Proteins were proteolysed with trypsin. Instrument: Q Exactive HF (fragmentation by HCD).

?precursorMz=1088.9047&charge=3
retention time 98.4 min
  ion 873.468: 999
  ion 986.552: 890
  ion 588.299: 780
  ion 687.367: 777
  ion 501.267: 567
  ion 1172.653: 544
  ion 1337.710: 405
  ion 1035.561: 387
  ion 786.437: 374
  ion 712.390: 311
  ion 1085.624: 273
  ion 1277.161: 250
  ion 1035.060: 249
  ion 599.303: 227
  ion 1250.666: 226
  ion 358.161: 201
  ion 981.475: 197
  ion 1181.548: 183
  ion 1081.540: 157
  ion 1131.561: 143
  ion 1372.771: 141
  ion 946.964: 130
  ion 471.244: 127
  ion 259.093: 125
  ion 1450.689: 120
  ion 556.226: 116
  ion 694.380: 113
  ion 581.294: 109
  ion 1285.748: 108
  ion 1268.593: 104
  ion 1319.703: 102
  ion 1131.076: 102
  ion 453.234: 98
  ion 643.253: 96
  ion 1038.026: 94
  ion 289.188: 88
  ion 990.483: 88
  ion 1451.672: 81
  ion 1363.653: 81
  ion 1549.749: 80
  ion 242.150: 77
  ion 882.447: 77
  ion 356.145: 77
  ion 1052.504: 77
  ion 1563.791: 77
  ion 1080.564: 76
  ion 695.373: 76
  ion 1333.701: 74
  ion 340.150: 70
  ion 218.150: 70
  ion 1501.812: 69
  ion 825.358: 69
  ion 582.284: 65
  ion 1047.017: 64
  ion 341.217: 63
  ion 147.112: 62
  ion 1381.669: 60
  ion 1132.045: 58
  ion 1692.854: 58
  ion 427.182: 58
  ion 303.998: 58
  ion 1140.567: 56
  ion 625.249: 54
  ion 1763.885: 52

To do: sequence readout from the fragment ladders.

The uncharged mass of the precursor at m/z 1088.9047 (3+) is 3263.692 Da.

y ladder (C-terminus first), start = water + proton (19.018):
y1 147.112: +128.094 = K
y2 218.150: +71.038 = A
y3 289.188: +71.038 = A
y5 501.267: +212.079 = a mass that would fit D + P
y6 588.299: +87.032 = S
y7 687.367: +99.068 = V
y8 786.437: +99.070 = V
y9 873.468: +87.031 = S
y10 986.552: +113.084 = L/I
y11 1085.624: +99.072 = V
y12 1172.653: +87.029 = S
y13 1285.748: +113.095 = L/I
y14 1372.771: +87.023 = S
y15 1501.812: +129.041 = E
Whole peptide (MH+) minus the last y ion: 1762.89 = an unassigned stretch

We read the b series from the N-terminus, starting from a proton (1.007):
b2 259.093: +258.086 = perhaps E + E
b3 358.161: +99.068 = V
b4 471.244: +113.083 = L/I
b5 599.303: +128.059 = Q
b6 712.390: +113.087 = L/I
b? 1080.564: +368.174 = an unassigned stretch
b? 1250.666: +170.102 = a mass that would fit A + V, or G + L/I
b? 1337.710: +87.044 = S
b? 1563.791: +226.081 = a mass that would fit E + P
b? 1763.885: +200.094 = a mass that would fit A + E

Sequence with mass gaps: (258.086 Da)VLQL(368.174 Da)(170.102 Da)S(226.081 Da)(200.094 Da)ESLSVLSVVS(212.079 Da)AAK. Read L as L or I.

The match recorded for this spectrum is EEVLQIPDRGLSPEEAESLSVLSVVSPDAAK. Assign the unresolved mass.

EE weighs 258.085, for the gap of 258.086.
PDR weighs 368.181, for the gap of 368.174.
GL weighs 170.106, for the gap of 170.102.
PE weighs 226.095, for the gap of 226.081.
EA weighs 200.080, for the gap of 200.094.
PD weighs 212.080, for the gap of 212.079.
Whole peptide: calculated 3263.677 Da, measured 3263.692.

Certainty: very strong
What each peak is: 147.11 y1; 218.15 y2; 242.15 internal LQ; 259.09 b2; 289.19 y3; 340.15 b3-H2O; 341.22 internal VLQ; 356.15 internal PEE; 358.16 b3; 427.18 internal PEEA; 453.23 b4-H2O; 471.24 b4; 501.27 y5; 556.23 internal PEEAE; 581.29 b5-H2O; 582.28 b5-NH3; 588.30 y6; 599.30 b5; 643.25 internal PEEAES; 687.37 y7; 694.38 b6-H2O; 712.39 b6; 786.44 y8; 873.47 y9; 882.45 b16²⁺; 946.96 b17²⁺; 981.48 b18-H2O²⁺; 986.55 y10; 990.48 b18²⁺; 1038.03 b19-H2O²⁺; 1047.02 b19²⁺; 1080.56 b9; 1081.54 b20-H2O²⁺; 1085.62 y11; 1131.08 b21-H2O²⁺; 1131.56 b21-NH3²⁺; 1172.65 y12; 1250.67 b11; 1277.16 y25²⁺; 1285.75 y13; 1319.70 b12-H2O; 1333.70 y26²⁺; 1337.71 b12; 1372.77 y14; 1501.81 y15; 1563.79 b14; 1692.85 b15; 1763.89 b16